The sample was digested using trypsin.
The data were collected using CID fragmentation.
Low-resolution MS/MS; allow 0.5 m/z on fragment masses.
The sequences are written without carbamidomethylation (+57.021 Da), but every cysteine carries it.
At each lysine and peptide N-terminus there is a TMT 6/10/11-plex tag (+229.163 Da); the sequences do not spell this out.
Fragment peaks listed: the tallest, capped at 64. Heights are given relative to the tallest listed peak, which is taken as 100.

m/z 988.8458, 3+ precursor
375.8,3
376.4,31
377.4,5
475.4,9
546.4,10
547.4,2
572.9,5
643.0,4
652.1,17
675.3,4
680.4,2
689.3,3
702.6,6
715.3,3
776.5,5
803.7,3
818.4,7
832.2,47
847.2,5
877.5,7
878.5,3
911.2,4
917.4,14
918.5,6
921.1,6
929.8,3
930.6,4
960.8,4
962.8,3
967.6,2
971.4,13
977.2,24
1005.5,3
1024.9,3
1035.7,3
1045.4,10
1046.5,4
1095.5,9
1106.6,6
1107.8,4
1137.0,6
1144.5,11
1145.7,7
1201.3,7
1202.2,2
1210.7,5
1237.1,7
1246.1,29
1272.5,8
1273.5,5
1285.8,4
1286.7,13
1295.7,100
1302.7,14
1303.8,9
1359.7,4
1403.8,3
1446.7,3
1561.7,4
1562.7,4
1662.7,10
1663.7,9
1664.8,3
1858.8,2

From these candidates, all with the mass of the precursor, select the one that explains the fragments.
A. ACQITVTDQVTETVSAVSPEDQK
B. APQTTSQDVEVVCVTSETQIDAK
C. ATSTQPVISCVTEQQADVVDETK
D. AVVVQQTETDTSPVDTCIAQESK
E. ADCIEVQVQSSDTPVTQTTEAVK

E
b and y ions with a match: 4 for A, 4 for B, 1 for C, 3 for D and 28 for E.

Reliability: 0.99
Peaks accounted for: 832.2 [b13++]; 376.4 [y1]; 1246.1 [b21++]; 652.1 [y10++]; 917.4 [b6]; 1302.7 [y10]; 971.4 [b16-H2O++]; 1144.5 [b8]; 1662.7 [b13]; 546.4 [y3]; 1045.4 [b7]; 1095.5 [b18++]; 1303.8 [y10 isotope]; 1663.7 [b13 isotope]; 475.4 [y2]; 1272.5 [b9]; 818.4 [b5]; 877.5 [y6]; 1106.6 [y8]; 702.6 [y11++]; 918.5 [b6 isotope]; 776.5 [y5]; 377.4 [y1 isotope]; 847.2 [y14++]; 1273.5 [b9 isotope]; 960.8 [y16++]; 675.3 [y4]; 1562.7 [b12 isotope]; 1046.5 [b7 isotope]; 1359.7 [b10]; 911.2 [y15++]; 1561.7 [b12]; 929.8 [b15++]; 1446.7 [b11]; 1005.5 [y7]; 878.5 [y6 isotope]; 689.3 [b4]; 1403.8 [y11]; 1858.8 [b15]; 547.4 [y3 isotope]